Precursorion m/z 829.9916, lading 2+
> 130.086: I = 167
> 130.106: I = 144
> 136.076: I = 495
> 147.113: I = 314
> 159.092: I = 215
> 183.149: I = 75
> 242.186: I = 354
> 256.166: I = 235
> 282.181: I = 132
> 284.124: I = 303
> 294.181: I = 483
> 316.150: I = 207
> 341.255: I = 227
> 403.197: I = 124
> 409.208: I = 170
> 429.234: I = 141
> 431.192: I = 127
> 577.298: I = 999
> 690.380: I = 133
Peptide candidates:
1. LKVSLLSDLLPADFK (confidence 99%)
Formula: C78H131N17O22 | Monoisotopic mass: 1657.9655 Da | Matched intensity: 74% | Backbone bonds with an ion: 7 of 14 | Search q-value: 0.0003 | Precursor neutral mass: 1657.969 Da | Residues the ladder does not order: L1-K2, S4-L9, P11-A12
Peak labels: 147.11: y1, 294.18: y2, 409.21: y3, 577.30: y5, 690.38: y6, 242.19: b2, 341.26: b3, 130.09: y1-NH3, 282.18: LPA internal, 284.12: PAD internal, 316.15: LSD internal, 429.23: LLSD internal, 431.19: PADF internal

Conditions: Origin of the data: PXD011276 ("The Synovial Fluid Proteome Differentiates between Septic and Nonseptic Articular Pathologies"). organism=Equus caballus. Sample details: material: synovial fluid; health: osteoarthritis; extract: ProteoMiner low-abundance protein enrichment, on-bead tryptic digest. The digest was prepared with trypsin. For these measurements the instrument was Q Exactive.